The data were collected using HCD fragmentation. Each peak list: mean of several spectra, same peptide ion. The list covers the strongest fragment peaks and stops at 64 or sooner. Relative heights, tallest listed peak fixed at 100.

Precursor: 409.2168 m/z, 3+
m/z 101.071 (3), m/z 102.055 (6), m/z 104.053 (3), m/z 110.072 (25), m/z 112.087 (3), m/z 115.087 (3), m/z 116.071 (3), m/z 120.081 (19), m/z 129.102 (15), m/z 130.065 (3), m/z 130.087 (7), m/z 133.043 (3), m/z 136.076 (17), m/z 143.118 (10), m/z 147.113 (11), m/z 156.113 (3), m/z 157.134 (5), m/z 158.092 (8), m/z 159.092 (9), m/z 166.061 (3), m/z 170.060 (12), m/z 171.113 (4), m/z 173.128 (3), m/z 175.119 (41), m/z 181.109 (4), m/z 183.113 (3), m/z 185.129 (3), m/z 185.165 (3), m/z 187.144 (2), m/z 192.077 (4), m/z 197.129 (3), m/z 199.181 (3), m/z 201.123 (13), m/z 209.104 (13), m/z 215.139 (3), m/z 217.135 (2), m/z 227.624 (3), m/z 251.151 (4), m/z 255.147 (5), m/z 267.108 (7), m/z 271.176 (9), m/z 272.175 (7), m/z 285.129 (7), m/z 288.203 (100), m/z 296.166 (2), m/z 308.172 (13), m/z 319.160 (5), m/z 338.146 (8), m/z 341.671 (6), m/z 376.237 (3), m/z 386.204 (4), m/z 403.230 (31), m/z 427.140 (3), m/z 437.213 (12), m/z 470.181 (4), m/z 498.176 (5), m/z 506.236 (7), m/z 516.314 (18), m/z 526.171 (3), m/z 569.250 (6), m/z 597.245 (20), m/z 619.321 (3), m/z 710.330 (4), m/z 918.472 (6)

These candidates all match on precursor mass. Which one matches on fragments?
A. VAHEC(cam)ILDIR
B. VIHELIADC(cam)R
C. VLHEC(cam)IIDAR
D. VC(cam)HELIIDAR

A, sequence VAHEC(cam)ILDIR. Count of matched b and y ions: 10 for A, 1 for B, 1 for C and 1 for D.

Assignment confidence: very high
Ion assignments: imm(E) = 102.055, imm(H) = 110.072, imm(R-NH3) = 112.087, imm(C(cam)) = 133.043, a2 = 143.118, y1-NH3 = 158.092, b2 = 171.113, y1 = 175.119, int(AH-CO) = 181.109, int(AH) = 209.104, int(HE) = 267.108, y2-NH3 = 271.176, y2 = 288.203, b3 = 308.172, int(AHE) = 338.146, y3-NH3 = 386.204, y3 = 403.230, int(HEC(cam)) = 427.140, b4 = 437.213, int(AHEC(cam)) = 498.176, y4 = 516.314, a5 = 569.250, b5 = 597.245, b6 = 710.330, y7 = 918.472